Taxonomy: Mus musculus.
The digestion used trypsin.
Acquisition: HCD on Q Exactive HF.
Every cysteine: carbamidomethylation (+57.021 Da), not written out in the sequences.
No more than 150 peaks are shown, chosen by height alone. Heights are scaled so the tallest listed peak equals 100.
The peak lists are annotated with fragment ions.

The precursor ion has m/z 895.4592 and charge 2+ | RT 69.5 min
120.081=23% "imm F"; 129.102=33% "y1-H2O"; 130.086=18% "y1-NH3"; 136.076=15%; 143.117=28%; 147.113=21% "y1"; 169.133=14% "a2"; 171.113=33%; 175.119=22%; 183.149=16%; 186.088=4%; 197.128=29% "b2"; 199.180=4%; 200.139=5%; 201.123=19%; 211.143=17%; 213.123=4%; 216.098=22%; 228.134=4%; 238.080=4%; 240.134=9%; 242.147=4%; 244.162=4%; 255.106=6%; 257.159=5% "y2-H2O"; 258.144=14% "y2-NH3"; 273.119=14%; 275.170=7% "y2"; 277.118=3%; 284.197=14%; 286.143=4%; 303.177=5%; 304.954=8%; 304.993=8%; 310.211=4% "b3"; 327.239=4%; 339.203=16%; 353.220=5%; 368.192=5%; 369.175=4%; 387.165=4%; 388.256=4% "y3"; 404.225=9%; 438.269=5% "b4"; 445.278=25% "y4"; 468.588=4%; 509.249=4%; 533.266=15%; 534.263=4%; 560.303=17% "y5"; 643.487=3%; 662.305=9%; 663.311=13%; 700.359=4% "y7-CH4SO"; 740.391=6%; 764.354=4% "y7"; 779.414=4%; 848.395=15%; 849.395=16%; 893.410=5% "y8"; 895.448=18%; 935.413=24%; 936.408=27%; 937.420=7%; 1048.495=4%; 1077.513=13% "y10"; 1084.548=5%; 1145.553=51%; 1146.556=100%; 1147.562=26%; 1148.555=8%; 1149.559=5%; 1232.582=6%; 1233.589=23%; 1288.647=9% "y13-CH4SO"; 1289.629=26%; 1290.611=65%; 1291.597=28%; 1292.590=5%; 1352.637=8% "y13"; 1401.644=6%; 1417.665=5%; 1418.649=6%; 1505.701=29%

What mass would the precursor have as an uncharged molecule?
1788.904 Da, from (m/z − 1.00728) × 2.

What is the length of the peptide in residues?
17 amino acid residues.

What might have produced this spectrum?
1. VPLQGFAALEGM(ox)N(deam)GIQK | 99%

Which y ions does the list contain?
y1, y2, y3, y4, y5, y7, y8, y10 and y13.